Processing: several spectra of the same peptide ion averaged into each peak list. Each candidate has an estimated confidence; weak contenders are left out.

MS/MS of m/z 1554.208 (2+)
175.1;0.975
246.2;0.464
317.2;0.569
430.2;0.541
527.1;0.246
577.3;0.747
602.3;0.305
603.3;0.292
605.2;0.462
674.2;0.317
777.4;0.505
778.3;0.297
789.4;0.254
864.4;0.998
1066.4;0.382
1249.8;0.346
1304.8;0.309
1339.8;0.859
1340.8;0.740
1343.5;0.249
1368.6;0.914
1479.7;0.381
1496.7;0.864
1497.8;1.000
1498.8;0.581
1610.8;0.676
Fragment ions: y1 (175.1) | y2 (246.2) | y3 (317.2) | y4 (430.2) | y5 (577.3) | y7 (777.4) | y7 13C (778.3) | y8 (864.4) | y10 (1066.4) | y13 (1368.6) | y14 (1496.7) | y14 13C (1497.8)
Best match: YADENGYGTVEEAVIQGMNAMSAEFLAAR - 0.90
Elemental formula: C133H203N35O47S2
Monoisotopic mass: 3106.4012 Da
Matched intensity: 58%
Stretches of unproven order: Y1-I15, G17-N19, A20-M21, A23-E24

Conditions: Derived from Zea mays. Frag. method: HCD. MS2 resolution: low (0.5 m/z tolerance).